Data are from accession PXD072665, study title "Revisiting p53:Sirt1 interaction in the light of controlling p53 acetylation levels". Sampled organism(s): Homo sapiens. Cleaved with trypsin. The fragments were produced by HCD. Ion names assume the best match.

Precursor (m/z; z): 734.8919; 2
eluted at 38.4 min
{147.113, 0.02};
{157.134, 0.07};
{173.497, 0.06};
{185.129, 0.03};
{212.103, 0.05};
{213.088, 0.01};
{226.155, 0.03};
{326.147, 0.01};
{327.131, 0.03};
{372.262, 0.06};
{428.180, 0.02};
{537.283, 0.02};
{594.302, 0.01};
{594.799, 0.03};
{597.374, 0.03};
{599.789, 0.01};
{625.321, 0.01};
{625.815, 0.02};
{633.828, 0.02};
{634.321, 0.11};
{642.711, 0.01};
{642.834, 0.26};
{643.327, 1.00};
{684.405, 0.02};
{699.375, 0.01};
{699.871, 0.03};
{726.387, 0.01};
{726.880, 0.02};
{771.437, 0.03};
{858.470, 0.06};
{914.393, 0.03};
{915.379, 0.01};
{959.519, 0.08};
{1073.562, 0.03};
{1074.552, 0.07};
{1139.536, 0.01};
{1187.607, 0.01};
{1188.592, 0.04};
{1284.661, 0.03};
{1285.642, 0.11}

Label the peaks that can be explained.
147.11,y1+ +K
372.26,y3+ +PK
597.37,y5+ +PQ
684.41,y6+ +S
771.44,y7+ +S
858.47,y8+ +S
959.52,y9+ +T
1073.56,y10+ +N
537.28,y10++
1187.61,y11+ +N
594.30,y11++
1284.66,y12+ +P
642.83,y12++
699.38,y13++ +L
185.13,b2+ +AL
633.83,y12-H2O++
634.32,y12-NH3++
157.13,a2+
726.39,parent-NH3++
326.15,internal PNN

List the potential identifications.
ALPNNTSSSPQPKK - firm, 99%

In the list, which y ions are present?
y1, y3, y5, y6, y7, y8, y9, y10, y11, y12 and y13.

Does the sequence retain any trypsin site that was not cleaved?
1 missed, following K13.